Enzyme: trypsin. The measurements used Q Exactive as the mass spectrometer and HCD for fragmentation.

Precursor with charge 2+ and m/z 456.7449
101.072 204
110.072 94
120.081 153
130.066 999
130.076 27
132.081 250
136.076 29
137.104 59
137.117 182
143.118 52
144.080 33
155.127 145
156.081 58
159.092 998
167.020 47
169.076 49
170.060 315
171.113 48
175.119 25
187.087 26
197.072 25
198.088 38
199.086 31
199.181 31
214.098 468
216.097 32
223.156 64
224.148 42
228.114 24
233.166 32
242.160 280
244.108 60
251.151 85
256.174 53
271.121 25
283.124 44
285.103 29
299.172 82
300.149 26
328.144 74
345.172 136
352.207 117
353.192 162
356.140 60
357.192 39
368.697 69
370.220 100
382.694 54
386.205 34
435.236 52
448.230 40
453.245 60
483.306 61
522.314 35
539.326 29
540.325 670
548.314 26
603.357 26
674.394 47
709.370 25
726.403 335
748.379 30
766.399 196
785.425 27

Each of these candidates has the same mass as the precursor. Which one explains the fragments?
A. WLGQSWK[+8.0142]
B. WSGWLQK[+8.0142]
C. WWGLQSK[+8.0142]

C; WWGLQSK[+8.0142]. For the b and y ions, the match counts are 3 for A, 2 for B and 6 for C.

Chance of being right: 0.99
Peak labels: 101.07 = imm. Q, 137.12 = y1-H2O, 143.12 = internal GL-CO, 155.13 = y1, 159.09 = imm. W, 171.11 = internal GL, 198.09 = internal QS-H2O, 216.10 = internal QS, 224.15 = y2-H2O, 242.16 = y2, 244.11 = internal WG, 299.17 = internal GLQ, 345.17 = a2, 352.21 = y3-H2O, 353.19 = y3-NH3, 357.19 = internal WGL, 370.22 = y3, 386.21 = internal GLQS, 448.23 = prec-NH3 2+, 483.31 = y4, 522.31 = y5-H2O, 540.33 = y5, 726.40 = y6